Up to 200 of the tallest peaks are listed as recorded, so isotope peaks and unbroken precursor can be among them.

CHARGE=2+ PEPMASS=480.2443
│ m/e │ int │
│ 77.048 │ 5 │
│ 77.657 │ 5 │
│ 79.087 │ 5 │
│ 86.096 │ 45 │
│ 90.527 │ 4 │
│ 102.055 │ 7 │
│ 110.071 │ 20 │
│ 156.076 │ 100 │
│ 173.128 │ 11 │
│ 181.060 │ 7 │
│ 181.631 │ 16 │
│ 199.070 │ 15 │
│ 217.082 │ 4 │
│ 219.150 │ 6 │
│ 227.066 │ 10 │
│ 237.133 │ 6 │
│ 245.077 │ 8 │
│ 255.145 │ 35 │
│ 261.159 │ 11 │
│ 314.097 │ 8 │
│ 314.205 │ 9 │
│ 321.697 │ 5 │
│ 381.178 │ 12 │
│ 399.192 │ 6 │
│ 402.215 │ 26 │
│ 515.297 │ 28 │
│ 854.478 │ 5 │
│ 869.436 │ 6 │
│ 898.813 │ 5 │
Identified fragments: 156.076 -> y(1) | 255.145 -> y(2) | 402.215 -> y(3) | 515.297 -> y(4) | 245.077 -> b(2) | 237.133 -> y(2)-H2O | 227.066 -> b(2)-H2O | 314.097 -> b(3)-H2O | 102.055 -> a(1) | 217.082 -> a(2) | 261.159 -> internal LF | 314.205 -> internal SLL | 86.096 -> immonium L/I | 110.071 -> immonium H
Proposed peptide: EDSLLFVH, 99%
Error: -2.0 ppm
Bond coverage: 5 of 7
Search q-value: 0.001
Peptide ends: one end was not made by the enzyme
Residues the ladder does not order: E1-D2, S3-L4

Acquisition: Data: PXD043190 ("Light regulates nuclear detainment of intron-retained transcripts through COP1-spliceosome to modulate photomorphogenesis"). Taxonomy: Arabidopsis thaliana. Conditions of this sample: genotype: DCS2 overexpression (YFP tag); treatment: immunoprecipitation bait DCS2 (YFP tag). Protein cleavage by trypsin. Instrument: Orbitrap Fusion, HCD.